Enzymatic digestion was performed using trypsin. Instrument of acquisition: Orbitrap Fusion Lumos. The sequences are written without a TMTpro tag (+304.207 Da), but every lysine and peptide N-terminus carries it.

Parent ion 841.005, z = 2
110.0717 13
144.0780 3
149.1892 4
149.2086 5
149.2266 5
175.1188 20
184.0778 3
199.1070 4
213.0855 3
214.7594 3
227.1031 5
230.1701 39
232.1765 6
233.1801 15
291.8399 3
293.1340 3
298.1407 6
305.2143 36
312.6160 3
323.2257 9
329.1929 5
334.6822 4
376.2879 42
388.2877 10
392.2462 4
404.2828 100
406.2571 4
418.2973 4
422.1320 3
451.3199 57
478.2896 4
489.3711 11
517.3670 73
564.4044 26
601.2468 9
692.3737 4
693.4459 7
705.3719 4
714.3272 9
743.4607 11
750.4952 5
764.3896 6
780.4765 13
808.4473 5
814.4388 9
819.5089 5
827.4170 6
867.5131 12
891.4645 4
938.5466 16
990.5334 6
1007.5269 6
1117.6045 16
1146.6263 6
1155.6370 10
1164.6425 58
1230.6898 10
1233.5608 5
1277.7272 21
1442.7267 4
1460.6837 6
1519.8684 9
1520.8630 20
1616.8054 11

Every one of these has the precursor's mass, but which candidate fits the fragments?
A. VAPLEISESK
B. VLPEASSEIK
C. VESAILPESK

The answer is B.

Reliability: firm, 99%
Fragment assignments: 199.1070 is internal PE-CO, 227.1031 is internal PE, 298.1407 is internal PEA, 305.2143 is whole tag, 376.2879 is a1, 404.2828 is b1, 451.3199 is y1, 489.3711 is a2, 517.3670 is b2, 564.4044 is y2, 601.2468 is internal PEASSE, 693.4459 is y3, 743.4607 is b4, 780.4765 is y4, 867.5131 is y5, 938.5466 is y6, 1117.6045 is b8, 1146.6263 is y8-H2O, 1164.6425 is y8, 1230.6898 is b9, 1277.7272 is y9